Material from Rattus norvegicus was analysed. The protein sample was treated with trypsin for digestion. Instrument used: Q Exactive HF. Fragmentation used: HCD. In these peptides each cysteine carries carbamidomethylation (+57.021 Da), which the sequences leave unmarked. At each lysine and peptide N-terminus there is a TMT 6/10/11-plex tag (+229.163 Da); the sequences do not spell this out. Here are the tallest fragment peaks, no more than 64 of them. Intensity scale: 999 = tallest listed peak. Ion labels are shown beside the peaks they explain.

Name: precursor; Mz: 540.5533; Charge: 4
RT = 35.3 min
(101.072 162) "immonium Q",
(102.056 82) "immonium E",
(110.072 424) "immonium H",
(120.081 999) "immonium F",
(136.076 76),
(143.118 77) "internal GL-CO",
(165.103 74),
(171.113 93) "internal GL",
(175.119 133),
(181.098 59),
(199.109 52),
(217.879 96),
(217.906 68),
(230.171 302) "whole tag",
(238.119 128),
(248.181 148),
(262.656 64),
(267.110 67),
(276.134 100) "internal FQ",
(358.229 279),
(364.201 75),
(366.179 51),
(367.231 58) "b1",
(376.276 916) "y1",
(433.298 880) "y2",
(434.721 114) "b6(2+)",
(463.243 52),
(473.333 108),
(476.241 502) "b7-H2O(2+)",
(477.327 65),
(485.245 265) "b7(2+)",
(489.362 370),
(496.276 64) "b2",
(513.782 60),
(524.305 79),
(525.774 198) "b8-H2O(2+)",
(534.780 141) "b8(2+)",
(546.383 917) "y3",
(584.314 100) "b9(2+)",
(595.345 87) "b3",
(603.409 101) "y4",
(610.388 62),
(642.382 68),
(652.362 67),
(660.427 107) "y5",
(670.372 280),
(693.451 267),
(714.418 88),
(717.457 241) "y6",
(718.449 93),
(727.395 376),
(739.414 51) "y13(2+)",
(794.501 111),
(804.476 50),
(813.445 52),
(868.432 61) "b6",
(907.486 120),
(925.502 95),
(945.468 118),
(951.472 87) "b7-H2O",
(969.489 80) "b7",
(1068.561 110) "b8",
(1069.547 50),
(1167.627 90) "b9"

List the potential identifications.
HEVSGETVVFQGGGLGK [99%]

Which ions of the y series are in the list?
y1, y2, y3, y4, y5, y6 and y13.

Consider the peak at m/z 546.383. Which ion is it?
The peak at m/z 546.383 comes from y3, that is, the last 3 residues (LGK), charge 1+.

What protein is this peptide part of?
Ecm29 proteasome adaptor and scaffold (Ecpas, A0A8I6A123), residues 1079 to 1095 (other genes whose proteins hold it: 1).

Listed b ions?
b1, b2, b3, b6, b7, b8 and b9.